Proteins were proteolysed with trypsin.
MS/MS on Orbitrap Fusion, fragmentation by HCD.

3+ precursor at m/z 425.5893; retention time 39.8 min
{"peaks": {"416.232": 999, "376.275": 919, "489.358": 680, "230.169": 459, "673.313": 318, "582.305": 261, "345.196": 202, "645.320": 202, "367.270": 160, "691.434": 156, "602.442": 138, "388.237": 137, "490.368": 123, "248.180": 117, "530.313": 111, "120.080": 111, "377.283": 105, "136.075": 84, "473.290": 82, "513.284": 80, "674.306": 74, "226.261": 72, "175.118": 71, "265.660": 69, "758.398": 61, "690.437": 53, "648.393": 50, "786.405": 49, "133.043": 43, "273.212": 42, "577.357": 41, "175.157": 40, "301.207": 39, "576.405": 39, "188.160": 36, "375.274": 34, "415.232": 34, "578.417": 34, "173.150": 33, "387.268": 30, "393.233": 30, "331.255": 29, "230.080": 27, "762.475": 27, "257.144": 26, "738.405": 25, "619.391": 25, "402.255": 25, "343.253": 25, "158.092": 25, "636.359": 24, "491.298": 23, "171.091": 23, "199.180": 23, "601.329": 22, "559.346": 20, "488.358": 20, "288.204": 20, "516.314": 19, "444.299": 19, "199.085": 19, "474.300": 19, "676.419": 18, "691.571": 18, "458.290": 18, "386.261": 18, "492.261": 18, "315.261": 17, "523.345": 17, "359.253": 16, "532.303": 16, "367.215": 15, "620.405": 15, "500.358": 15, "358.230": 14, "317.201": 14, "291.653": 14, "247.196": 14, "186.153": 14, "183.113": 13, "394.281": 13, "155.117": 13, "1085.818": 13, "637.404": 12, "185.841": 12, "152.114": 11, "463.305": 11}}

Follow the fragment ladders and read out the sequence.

The precursor at m/z 425.5893, charge 3+, has a neutral mass of 1273.746 Da.

Starting from water plus a proton (19.018), the y series reads from the C-terminus:
y1 376.275: +357.257 = K(+229.16)
y2 489.358: +113.083 = L/I
y3 602.442: +113.084 = L/I
y4 762.475: +160.033 = C(+57.02)
MH+ minus the last y ion: 512.28 = a gap consistent with P + W, after taking off the terminal +229.16

b ladder as read from the N-terminus, with a proton (1.007) as the base:
b1 345.196: +344.189 = D with the terminal +229.16
b2 416.232: +71.036 = A
b3 513.284: +97.052 = P
b4 673.313: +160.029 = C(+57.02)
b5 786.405: +113.092 = L/I
Remainder from the last b ion to MH+ minus water: 470.34 = a gap consistent with K(+229.16) + L/I

The peptide comes out as (tmt)-DAPC(cam)LLK(tmt), calculated mass 1273.747 Da. The masses do not tell L from I, so that choice is not read from the ladders.

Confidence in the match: 98%
Ions assigned: 416.232 (b2); 376.275 (y1); 489.358 (y2); 230.169 (cleaved tag); 673.313 (b4); 345.196 (b1); 645.320 (a4); 602.442 (y3); 388.237 (a2); 513.284 (b3); 786.405 (b5); 133.043 (immonium C(cam)); 762.475 (y4); 317.201 (a1)